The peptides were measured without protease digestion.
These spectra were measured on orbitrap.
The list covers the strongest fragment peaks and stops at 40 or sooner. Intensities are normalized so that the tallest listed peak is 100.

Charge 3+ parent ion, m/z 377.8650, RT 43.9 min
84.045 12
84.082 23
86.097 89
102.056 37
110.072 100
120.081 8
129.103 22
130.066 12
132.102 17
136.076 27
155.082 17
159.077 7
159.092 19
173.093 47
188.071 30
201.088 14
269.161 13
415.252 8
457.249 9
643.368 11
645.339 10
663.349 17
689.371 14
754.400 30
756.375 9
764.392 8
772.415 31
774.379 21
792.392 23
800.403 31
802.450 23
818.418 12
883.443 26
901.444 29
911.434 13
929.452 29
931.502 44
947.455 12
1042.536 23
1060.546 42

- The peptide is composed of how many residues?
  Residue count: 9.

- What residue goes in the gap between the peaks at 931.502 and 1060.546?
  The step is 129.044; glutamate (E) has residue mass 129.043 and matches it.

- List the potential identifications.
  {"AEEIRYTHI": "99%"}

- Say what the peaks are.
  110.072 immonium H
86.097 immonium L/I
173.093 a2
931.502 y7
1060.546 y8
102.056 immonium E
136.076 immonium Y
1042.536 y8-H2O
132.102 y1
201.088 b2
689.371 y5
269.161 y2
84.045 immonium E-H2O
457.249 y7-H2O++

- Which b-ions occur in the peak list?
  b2.

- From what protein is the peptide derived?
  tRNA pseudouridine(38/39) synthase (PUS3, Q9BZE2), residues 155 to 163.